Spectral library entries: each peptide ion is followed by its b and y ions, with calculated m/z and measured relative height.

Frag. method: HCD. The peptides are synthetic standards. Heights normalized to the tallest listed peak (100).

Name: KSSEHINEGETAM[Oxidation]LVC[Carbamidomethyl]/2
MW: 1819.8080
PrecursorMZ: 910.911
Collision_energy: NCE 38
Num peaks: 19
179.048 100 y1
216.134 4 b2
278.117 36 y2
432.209 5 b4
463.222 5 b8^2
491.733 17 b9^2
538.236 2 y4
556.254 27 b10^2
569.268 39 b5
606.778 32 b11^2
642.297 25 b12^2
682.352 31 b6
715.814 4 b13^2
796.395 13 b7
925.437 17 b8
982.459 10 b9
1111.501 19 b10
1212.549 3 b11
1283.586 14 b12

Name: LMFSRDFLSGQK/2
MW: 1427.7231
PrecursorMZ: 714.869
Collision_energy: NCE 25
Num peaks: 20
147.113 86 y1
245.132 37 b2
275.171 18 y2
332.193 58 y3
419.225 77 y4
532.309 13 y5
592.807 69 y10^2
635.333 10 b5
641.816 12 b11^2
658.327 48 y11^2
679.377 69 y6
750.360 76 b6
794.404 10 y7
897.429 30 b7
1010.513 91 b8
1037.537 11 y9
1097.545 48 b9
1154.566 42 b10
1184.606 33 y10
1282.625 100 b11

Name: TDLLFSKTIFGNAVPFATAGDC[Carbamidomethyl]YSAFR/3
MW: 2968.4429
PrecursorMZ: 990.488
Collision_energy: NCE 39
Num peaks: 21
175.119 42 y1
217.082 53 b2
322.187 7 y2
330.166 100 b3
393.224 9 y3
443.250 21 b4
480.257 15 y4
590.318 10 b5
612.337 3 b11^2
643.320 12 y5
677.350 5 b6
803.350 70 y6
906.493 12 b8
918.377 12 y7
975.399 41 y8
1046.436 27 y9
1147.484 30 y10
1166.646 4 b10
1218.521 32 y11
1365.589 16 y12
1462.642 83 y13

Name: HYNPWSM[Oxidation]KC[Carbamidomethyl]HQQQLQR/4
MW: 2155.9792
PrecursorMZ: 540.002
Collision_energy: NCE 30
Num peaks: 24
175.119 31 y1
301.130 36 b2
303.178 16 y2
349.656 18 b5^2
409.212 8 y9^3
415.172 61 b3
416.262 21 y3
487.235 12 y11^3
495.877 7 b11^3
512.225 50 b4
544.320 34 y4
549.261 57 y12^3
549.267 57 y8^2
613.315 29 y9^2
619.626 7 y14^3
672.379 29 y5
673.981 6 y15^3
679.282 18 b10^2
686.832 28 y10^2
730.348 100 y11^2
800.437 20 y6
807.340 8 b12^2
823.388 9 y12^2
871.914 6 y13^2

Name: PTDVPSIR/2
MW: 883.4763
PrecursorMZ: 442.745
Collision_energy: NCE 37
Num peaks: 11
175.119 33 y1
199.108 16 b2
236.648 3 y4^2
288.203 3 y2
314.135 40 b3
375.235 6 y3
413.203 3 b4
472.288 80 y4
571.356 100 y5
686.383 42 y6
787.431 54 y7

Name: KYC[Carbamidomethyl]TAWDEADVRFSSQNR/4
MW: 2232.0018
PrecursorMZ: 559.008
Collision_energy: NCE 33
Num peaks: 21
175.119 45 y1
292.166 3 b2
405.684 2 b6^2
417.220 2 y3
447.731 7 y7^2
452.196 5 b3
463.197 4 b7^2
497.265 100 y8^2
504.252 6 y4
554.778 35 y9^2
563.237 5 b9^2
590.297 38 y10^2
591.284 12 y5
606.270 7 b15^3
624.281 27 b5
654.818 48 y11^2
712.332 63 y12^2
738.353 9 y6
805.371 19 y13^2
810.360 4 b6
925.387 4 b7

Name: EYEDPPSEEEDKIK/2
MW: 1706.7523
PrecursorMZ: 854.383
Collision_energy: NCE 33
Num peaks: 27
147.113 6 y1
260.197 3 y2
293.113 12 b2
388.292 5 y3
422.156 2 b3
489.243 1 y8^2
503.319 3 y4
537.183 4 b4
537.769 11 y9^2
586.296 100 y10^2
632.361 3 y5
634.235 1 b5
643.809 2 y11^2
708.330 1 y12^2
731.288 1 b6
761.404 3 y6
789.862 1 y13^2
818.320 1 b7
890.447 3 y7
947.363 1 b8
977.479 7 y8
1074.531 21 y9
1076.406 1 b9
1171.584 51 y10
1286.611 5 y11
1415.654 2 y12
1561.654 1 b13